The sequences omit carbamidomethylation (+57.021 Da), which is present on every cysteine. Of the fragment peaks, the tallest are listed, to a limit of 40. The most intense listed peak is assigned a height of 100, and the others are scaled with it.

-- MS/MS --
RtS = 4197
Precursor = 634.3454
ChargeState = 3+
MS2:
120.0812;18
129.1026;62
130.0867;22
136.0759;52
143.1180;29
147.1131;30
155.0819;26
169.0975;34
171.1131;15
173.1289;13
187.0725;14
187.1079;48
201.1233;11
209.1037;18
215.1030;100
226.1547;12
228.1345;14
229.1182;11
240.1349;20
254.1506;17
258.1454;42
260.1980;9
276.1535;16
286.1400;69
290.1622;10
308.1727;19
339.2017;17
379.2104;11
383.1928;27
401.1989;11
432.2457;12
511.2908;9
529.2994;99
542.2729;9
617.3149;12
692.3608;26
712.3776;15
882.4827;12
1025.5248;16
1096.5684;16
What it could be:
* VDAVIGLHAGYIYPGVEK, 0.99
Molecular formula: C89H137N21O25 | Monoisotopic mass: 1900.0094 Da | Error: +2.6 ppm | Matched intensity: 81% | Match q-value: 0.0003 | Protein: Amidohydrolase family protein (TDE_0146, Q73RE3) | Residues: 157-174 | Organism: Treponema denticola | Stretches of unproven order: V1-D2, V4-L7, H8-A9, G10-Y11, G15-V16
Annotated peaks: y1-H2O 129.1026, y1-NH3 130.0867, immonium Y 136.0759, int AV-CO 143.1180, y1 147.1131, int PG 155.0819, int AV 171.1131, int DA 187.0725, a2 187.1079, int VE-CO 201.1233, int HA 209.1037, b2 215.1030, int VE 229.1182, int PGV 254.1506, a3 258.1454, y2 276.1535, b3 286.1400, int GLH 308.1727, int GLHA 379.2104, int PGVE 383.1928, y4 432.2457, y5-H2O 511.2908, y5 529.2994, y11++ 617.3149, y6 692.3608, y9 1025.5248, b11 1096.5684

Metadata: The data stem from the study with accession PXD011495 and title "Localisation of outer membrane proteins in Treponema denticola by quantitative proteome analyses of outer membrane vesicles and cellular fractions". Biological source: Treponema denticola ATCC 35405. Sample details: strain: ATCC 35405. Cleavage enzyme: trypsin. Instrument: Q Exactive, HCD.